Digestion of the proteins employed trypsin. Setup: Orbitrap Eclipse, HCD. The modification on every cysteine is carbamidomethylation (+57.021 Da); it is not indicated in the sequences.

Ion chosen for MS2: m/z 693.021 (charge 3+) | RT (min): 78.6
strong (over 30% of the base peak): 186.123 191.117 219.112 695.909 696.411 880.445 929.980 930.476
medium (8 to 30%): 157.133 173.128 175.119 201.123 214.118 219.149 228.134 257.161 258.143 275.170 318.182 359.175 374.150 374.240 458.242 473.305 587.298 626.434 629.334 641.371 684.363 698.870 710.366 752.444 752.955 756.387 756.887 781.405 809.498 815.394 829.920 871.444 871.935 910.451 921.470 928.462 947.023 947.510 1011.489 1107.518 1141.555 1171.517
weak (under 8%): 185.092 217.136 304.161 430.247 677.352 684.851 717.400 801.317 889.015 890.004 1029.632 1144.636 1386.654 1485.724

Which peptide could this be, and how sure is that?
AFVTFDDHDTVDKIVVQK
Estimated probability: 99%

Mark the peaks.
173.128 int VT-CO; 191.117 a2+; 201.123 int VT; 219.112 b2+; 228.134 int VQ; 257.161 y2-H2O+; 258.143 y2-NH3+; 275.170 y2+; 318.182 b3+; 374.240 y3+; 473.305 y4+; 587.298 y15+++; 698.870 y12++; 756.387 y13++; 756.887 y13++ isotope; 829.920 y14++; 871.444 y15-H2O++; 871.935 y15-NH3++; 880.445 y15++; 921.470 y16-NH3++; 929.980 y16++; 930.476 y16++ isotope; 1029.632 y9+